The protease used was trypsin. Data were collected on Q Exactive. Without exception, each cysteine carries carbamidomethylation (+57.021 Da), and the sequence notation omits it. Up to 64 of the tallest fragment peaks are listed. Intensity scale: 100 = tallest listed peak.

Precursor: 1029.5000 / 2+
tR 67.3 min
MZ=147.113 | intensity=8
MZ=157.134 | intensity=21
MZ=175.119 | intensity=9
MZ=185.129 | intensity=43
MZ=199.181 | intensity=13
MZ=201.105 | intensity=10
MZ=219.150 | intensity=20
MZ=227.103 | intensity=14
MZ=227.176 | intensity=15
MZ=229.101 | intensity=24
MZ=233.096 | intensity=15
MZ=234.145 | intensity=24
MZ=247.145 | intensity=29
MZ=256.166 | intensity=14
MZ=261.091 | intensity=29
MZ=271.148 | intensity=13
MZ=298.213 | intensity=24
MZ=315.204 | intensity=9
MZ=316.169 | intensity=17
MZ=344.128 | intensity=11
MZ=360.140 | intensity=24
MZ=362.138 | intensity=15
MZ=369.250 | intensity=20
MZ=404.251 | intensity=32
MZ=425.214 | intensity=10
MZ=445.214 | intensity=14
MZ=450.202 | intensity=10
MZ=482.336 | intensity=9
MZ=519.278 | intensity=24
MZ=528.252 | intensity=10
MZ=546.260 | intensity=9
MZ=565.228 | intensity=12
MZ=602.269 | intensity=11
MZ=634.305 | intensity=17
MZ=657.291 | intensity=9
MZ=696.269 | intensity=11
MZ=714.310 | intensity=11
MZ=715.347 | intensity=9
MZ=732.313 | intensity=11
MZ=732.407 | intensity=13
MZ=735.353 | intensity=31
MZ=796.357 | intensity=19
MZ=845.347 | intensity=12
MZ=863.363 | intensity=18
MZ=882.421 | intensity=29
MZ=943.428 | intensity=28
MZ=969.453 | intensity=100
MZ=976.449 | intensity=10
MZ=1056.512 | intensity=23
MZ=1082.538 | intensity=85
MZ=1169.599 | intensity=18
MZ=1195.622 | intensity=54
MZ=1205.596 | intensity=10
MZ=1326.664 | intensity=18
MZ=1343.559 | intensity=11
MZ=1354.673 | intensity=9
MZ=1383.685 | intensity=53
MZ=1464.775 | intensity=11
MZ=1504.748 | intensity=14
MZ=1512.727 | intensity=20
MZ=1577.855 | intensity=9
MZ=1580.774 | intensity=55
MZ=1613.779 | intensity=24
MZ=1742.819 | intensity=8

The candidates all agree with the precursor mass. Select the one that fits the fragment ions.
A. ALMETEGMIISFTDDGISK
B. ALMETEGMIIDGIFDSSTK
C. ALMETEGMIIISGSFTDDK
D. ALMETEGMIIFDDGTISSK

Which one? A, ALMETEGMIISFTDDGISK.

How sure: 90%
Matched peaks: {"147.113": "y1", "157.134": "a2", "185.129": "b2", "199.181": "int II-CO", "227.176": "int II", "233.096": "int ME-CO", "234.145": "y2", "261.091": "int ME", "316.169": "b3", "344.128": "int MET-H2O", "360.140": "int ETE", "362.138": "int MET", "404.251": "y4", "445.214": "b4", "519.278": "y5", "528.252": "b5-H2O", "546.260": "b5", "634.305": "y6", "657.291": "b6-H2O", "714.310": "b7-H2O", "735.353": "y7", "845.347": "b8-H2O", "863.363": "b8", "882.421": "y8", "969.453": "y9", "976.449": "b9", "1082.538": "y10", "1195.622": "y11", "1326.664": "y12", "1383.685": "y13", "1512.727": "y14", "1613.779": "y15", "1742.819": "y16"}
Probably mixed in: FVMTPENALLFANADSYR (2+), giving y1 175.119, b2 247.145, y3 425.214, y7 796.357, y8 943.428, y9 1056.512, y10 1169.599, y12 1354.673, y14 1580.774